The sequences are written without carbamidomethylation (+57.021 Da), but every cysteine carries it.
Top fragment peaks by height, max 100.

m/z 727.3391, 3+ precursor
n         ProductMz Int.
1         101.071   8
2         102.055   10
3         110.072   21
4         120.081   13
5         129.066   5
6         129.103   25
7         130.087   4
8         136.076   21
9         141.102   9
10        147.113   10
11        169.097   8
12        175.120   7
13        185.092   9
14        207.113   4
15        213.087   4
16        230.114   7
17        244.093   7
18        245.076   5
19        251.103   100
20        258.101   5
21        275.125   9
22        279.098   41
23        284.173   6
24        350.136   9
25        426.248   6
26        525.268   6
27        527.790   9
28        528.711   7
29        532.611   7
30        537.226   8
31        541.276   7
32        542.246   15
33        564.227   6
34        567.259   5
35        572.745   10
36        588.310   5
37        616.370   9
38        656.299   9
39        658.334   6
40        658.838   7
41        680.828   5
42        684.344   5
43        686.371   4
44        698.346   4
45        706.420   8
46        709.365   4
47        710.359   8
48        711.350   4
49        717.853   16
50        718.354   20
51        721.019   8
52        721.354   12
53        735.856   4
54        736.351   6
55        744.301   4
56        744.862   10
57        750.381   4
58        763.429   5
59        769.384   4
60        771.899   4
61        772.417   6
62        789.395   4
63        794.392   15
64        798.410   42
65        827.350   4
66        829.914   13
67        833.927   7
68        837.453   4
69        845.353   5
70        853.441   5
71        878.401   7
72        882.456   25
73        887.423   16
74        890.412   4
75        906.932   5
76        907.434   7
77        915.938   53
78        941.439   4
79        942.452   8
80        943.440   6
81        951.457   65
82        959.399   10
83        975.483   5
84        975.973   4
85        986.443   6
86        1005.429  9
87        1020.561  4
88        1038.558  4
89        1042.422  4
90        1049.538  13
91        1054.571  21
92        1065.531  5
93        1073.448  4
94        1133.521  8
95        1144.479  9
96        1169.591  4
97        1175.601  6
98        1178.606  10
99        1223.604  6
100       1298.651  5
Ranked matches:
* DYAGDAVQNIKDYAN[Deamidated]DAAHK (99%)
PTMs: deamidation on N15
Molecular formula: C93H138N26O35
Monoisotopic mass: 2178.9818 Da
Explained intensity: 49%
Cleavages seen: 15 of 19
Neutral mass: 2178.995 Da
Residues whose order the peaks leave open: D1-Y2, N9-I10, Y13-A14
Peak assignments:
- 147.113: y1 +K
- 284.173: y2 +H
- 426.248: y4 +AA
- 541.276: y5 +D
- 656.299: y6 +N[Deamidated]
- 890.412: y8 +YA
- 1005.429: y9 +D
- 1133.521: y10 +K
- 567.259: y10^2
- 680.828: y12^2 +NI
- 744.862: y13^2 +Q
- 794.392: y14^2 +V
- 829.914: y15^2 +A
- 887.423: y16^2 +D
- 915.938: y17^2 +G
- 951.457: y18^2 +A
- 279.098: b2 +DY
- 350.136: b3 +A
- 129.103: y1-H2O
- 130.087: y1-NH3
- 735.856: y13-H2O^2
- 736.351: y13-NH3^2
- 906.932: y17-H2O^2
- 907.434: y17-NH3^2
- 942.452: y18-H2O^2
- 251.103: a2
- 129.066: internal-AG
- 244.093: internal-AGD
- 101.071: immonium Q
- 110.072: immonium H
- 136.076: immonium Y

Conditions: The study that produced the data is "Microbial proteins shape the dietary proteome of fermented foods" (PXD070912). Sample details: material: tempeh; extract: SDS lysate, S-Trap tryptic peptides. Peptides were produced with trypsin as the protease. Recorded with HCD fragmentation (instrument: Orbitrap Exploris 480).